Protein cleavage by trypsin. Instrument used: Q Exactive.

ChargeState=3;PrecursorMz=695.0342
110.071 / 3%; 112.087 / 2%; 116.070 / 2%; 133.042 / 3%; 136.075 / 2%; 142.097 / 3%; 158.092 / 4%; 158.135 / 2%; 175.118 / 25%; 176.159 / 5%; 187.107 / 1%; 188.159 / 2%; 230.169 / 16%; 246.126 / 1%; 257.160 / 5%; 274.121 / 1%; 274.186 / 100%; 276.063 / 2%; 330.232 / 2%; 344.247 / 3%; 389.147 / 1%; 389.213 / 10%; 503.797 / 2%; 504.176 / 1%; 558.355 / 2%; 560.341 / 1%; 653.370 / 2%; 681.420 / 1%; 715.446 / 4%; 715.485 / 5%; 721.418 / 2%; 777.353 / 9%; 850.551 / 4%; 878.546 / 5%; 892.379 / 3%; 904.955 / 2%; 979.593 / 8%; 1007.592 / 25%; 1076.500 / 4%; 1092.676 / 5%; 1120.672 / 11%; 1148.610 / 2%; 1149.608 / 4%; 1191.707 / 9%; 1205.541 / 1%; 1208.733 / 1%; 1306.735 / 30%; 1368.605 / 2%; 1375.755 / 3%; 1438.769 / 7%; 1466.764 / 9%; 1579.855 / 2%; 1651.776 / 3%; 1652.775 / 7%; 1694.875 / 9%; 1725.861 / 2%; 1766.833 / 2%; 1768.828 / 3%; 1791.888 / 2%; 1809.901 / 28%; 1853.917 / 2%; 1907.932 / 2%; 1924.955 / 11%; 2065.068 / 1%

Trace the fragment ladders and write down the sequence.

Precursor neutral mass is 2082.081 Da (m/z 695.0342, charge state 3+).

Starting from water plus a proton (19.018), the y series reads from the C-terminus:
y1 175.118: +156.100 = R
y2 274.186: +99.068 = V
y3 389.213: +115.027 = D
y? 777.353: +388.140 = a stretch that the mass alone does not identify
y? 892.379: +115.026 = D
y? 1076.500: +184.121 = a gap, perhaps A + L/I
y? 1205.541: +129.041 = E
y? 1368.605: +163.064 = Y
y? 1725.861: +357.256 = K(+229.16)
From the last y ion up to MH+: 357.23 = Q with the terminal +229.16

For the b series, read from the N-terminus and start from a proton (1.007):
b2 715.485: +714.478 = a gap, perhaps K(+229.16) + Q, after taking off the terminal +229.16
b3 878.546: +163.061 = Y
b4 1007.592: +129.046 = E
b5 1120.672: +113.080 = L/I
b6 1191.707: +71.035 = A
b7 1306.735: +115.028 = D
b8 1466.764: +160.029 = C(+57.02)
b9 1579.855: +113.091 = L/I
b10 1694.875: +115.020 = D
b11 1809.901: +115.026 = D
Beyond the last b ion, up to the whole peptide (MH+, less water): 255.18 = a gap, perhaps R + V

The matched peptide is (+229.16)-QK(+229.16)YELADC(+57.02)LDDVR, calculated mass 2082.082 Da. The ladders do not distinguish L from I.

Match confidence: 99%
Peak identities: 274.186: y2, 1306.735: b7, 1809.901: b11, 1007.592: b4, 175.118: y1, 230.169: whole tag, 1120.672: b5, 389.213: y3, 1694.875: b10, 777.353: y6, 1466.764: b8, 1191.707: b6, 979.593: a4, 1438.769: a8, 257.160: y2-NH3, 878.546: b3, 715.485: b2, 1092.676: a5, 158.092: y1-NH3, 850.551: a3, 1076.500: y9, 892.379: y7, 133.042: immonium C(cam), 1725.861: y12, 112.087: immonium R-NH3, 330.232: a1, 136.075: immonium Y, 1791.888: b11-H2O, 1368.605: y11, 276.063: int(DC(+57.02)), 1579.855: b9, 1205.541: y10, 504.176: int(DC(+57.02)LD), 274.121: int(C(+57.02)L), 246.126: int(C(+57.02)L-CO), 389.147: int(DC(+57.02)L)